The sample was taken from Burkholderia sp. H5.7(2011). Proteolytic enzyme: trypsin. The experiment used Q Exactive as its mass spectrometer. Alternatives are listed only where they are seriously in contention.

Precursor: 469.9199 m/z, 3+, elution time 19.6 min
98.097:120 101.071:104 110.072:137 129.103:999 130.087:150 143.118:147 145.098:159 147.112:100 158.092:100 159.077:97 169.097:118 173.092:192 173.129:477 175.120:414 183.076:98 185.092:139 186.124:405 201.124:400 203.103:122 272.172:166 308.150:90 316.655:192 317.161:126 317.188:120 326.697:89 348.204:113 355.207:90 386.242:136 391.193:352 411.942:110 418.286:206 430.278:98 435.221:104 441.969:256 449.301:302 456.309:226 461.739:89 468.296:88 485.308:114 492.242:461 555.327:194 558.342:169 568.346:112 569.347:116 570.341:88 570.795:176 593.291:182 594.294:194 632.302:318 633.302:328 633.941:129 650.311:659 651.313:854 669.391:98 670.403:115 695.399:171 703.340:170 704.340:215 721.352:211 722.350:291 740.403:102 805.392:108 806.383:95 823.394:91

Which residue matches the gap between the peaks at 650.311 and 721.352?
The spacing comes out at 71.041. That corresponds to alanine (A), residue mass 71.037.

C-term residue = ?
That is arginine (R).

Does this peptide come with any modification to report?
No, none.

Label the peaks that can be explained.
175.120 → y1 +R
391.193 → y3 +SE
492.242 → y4 +T
593.291 → y5 +T
650.311 → y6 +G
721.352 → y7 +A
186.124 → b2 +GK
386.242 → b4 +TV
485.308 → b5 +V
158.092 → y1-NH3
632.302 → y6-H2O
316.655 → y6-H2O 2+
703.340 → y7-H2O
169.097 → b2-NH3
568.346 → b6-H2O
669.391 → b7-H2O

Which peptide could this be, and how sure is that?
GKTVVTTAGTTSER
Confidence: 99%
Alternatives: none close

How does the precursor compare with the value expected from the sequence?
Using the theoretical m/z of 469.9195, one obtains an error of +1.0 ppm.

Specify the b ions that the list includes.
b2, b4 and b5.